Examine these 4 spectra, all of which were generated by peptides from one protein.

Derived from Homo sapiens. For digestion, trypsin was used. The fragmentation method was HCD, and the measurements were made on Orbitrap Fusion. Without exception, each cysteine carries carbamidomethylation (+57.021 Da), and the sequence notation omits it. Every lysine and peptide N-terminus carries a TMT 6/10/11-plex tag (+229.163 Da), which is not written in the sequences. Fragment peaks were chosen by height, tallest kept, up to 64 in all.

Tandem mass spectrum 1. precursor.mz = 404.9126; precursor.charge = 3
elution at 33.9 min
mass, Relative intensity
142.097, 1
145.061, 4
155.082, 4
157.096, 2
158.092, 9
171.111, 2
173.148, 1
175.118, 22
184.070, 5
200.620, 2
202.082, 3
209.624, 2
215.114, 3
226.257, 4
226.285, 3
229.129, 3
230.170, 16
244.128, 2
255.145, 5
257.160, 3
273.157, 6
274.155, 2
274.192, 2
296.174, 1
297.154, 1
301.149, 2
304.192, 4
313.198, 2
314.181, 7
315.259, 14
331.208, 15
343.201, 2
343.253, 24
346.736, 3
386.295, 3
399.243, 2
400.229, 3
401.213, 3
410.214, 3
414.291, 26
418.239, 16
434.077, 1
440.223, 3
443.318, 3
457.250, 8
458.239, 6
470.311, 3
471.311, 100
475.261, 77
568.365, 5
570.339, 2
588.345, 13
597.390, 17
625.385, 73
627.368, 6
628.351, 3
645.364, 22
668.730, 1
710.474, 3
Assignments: {"y1": 175.118, "y3": 331.208, "y4": 418.239, "y4²⁺": 209.624, "y5": 475.261, "y6": 588.345, "y7": 645.364, "b1": 343.253, "b2": 414.291, "b3": 471.311, "b4": 568.365, "b5": 625.385, "y1-NH3": 158.092, "y2-NH3": 257.160, "y3-H2O": 313.198, "y3-NH3": 314.181, "y4-H2O": 400.229, "y4-NH3": 401.213, "y4-H2O²⁺": 200.620, "y5-H2O": 457.250, "y5-NH3": 458.239, "y5-H2O²⁺": 229.129, "y6-H2O": 570.339, "a1": 315.259, "a2": 386.295, "a3": 443.318, "a5": 597.390, "int(GS)": 145.061, "int(GP)": 155.082, "int(GV)": 157.096, "int(GL)": 171.111, "int(GSG-H2O)": 184.070, "int(GSG)": 202.082, "int(SGV)": 244.128, "int(GSGV)": 301.149, "intact tag": 230.170}
Assignment: IAGPGLGSGVR
Posterior probability: 99%
Next best: n/a

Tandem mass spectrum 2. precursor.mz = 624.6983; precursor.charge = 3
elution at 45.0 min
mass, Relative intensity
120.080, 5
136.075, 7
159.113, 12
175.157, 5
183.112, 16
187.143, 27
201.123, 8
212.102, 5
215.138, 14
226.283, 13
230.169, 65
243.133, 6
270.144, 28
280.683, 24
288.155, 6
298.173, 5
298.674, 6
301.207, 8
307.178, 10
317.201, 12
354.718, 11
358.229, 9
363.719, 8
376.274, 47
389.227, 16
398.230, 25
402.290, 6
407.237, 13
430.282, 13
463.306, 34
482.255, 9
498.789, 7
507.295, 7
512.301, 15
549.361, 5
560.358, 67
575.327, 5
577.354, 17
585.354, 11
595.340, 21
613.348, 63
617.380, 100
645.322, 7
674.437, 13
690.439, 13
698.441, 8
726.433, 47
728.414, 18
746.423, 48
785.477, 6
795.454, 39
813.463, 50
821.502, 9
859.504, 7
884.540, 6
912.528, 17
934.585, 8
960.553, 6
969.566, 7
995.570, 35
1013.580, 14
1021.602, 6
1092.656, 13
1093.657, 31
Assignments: {"y1": 376.274, "y2": 463.306, "y3": 560.358, "y3²⁺": 280.683, "y4": 617.380, "y5": 746.423, "y6": 859.504, "y7": 960.553, "b1": 301.207, "b2": 358.229, "b4": 512.301, "b5": 613.348, "b6": 726.433, "b7": 813.463, "b8": 912.528, "b9": 1013.580, "y5-H2O": 728.414, "b5-H2O": 595.340, "b7-H2O": 795.454, "b9-H2O": 995.570, "a5": 585.354, "a6": 698.441, "a8": 884.540, "int(LS-H2O)": 183.112, "int(TL-CO)": 187.143, "int(LS)": 201.123, "int(GPG)": 212.102, "int(TL)": 215.138, "int(IE)": 243.133, "int(SVT-H2O)": 270.144, "int(SVT)": 288.155, "intact tag": 230.169}
Assignment: AGPGTLSVTIEGPSK
Posterior probability: 99%
Next best: n/a

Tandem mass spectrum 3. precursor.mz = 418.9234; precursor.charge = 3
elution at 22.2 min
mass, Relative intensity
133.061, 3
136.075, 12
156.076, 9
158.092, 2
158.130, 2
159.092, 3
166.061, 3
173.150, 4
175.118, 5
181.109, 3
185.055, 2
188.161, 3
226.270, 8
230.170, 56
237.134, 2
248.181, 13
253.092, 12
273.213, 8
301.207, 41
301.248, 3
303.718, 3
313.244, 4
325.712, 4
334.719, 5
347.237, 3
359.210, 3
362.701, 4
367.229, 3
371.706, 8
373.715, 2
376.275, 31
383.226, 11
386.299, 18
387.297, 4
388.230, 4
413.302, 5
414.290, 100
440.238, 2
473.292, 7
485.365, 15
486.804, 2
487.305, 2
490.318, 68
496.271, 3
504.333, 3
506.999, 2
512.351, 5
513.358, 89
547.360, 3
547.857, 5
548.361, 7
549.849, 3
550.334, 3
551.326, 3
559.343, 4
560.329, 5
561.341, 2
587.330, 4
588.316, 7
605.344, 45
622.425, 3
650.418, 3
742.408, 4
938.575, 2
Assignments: {"y1": 376.275, "y2": 490.318, "y3": 605.344, "y4": 742.408, "y4²⁺": 371.706, "b1": 301.207, "b2": 414.290, "b3": 513.358, "b4": 650.418, "b4²⁺": 325.712, "b5²⁺": 383.226, "y2-NH3": 473.292, "y3-H2O": 587.330, "y3-NH3": 588.316, "y4-H2O²⁺": 362.701, "a1": 273.213, "a2": 386.299, "a3": 485.365, "a4": 622.425, "int(VH)": 237.134, "int(HD)": 253.092, "intact tag": 230.170}
Assignment: AIVHDNK
Posterior probability: 99%
Next best: n/a

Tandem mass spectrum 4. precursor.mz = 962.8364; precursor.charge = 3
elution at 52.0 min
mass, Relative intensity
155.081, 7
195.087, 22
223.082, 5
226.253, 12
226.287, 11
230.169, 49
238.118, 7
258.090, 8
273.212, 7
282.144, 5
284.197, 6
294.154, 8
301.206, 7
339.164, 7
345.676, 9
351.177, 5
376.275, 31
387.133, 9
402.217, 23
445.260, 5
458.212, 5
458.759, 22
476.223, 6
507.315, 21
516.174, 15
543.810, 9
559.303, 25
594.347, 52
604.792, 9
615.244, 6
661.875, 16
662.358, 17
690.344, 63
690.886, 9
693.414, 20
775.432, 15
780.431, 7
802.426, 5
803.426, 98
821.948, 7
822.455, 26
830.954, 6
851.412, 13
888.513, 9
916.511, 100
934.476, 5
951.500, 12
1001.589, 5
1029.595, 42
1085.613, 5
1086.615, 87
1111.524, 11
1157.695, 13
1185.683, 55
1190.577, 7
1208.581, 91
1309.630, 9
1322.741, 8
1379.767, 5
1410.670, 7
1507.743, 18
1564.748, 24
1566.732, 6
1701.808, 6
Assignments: {"y1": 376.275, "y2": 507.315, "y3": 594.347, "y4": 693.414, "y5": 822.455, "y6": 951.500, "y7": 1111.524, "y8": 1208.581, "y8²⁺": 604.792, "y9": 1309.630, "y10": 1410.670, "y12": 1564.748, "y13": 1701.808, "y13²⁺": 851.412, "b1": 301.206, "b3": 445.260, "b4": 559.303, "b5": 690.344, "b6": 803.426, "b7": 916.511, "b8": 1029.595, "b9": 1086.615, "b10": 1185.683, "b11": 1322.741, "b11²⁺": 661.875, "b12": 1379.767, "y6-NH3": 934.476, "b14-H2O²⁺": 780.431, "b15-H2O²⁺": 830.954, "a1": 273.212, "a6": 775.432, "a7": 888.513, "a10": 1157.695, "int(GP)": 155.081, "int(HG)": 195.087, "int(PC)": 258.090, "int(LIG)": 284.197, "int(GVH)": 294.154, "int(GVHG)": 351.177, "int(PCE)": 387.133, "int(PCEE)": 516.174, "int(PCEEV)": 615.244, "intact tag": 230.169}
Assignment: AGSNMLLIGVHGPTTPCEEVSMK
Posterior probability: 99%
Next best: n/a

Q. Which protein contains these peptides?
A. Filamin-B (FLNB, O75369).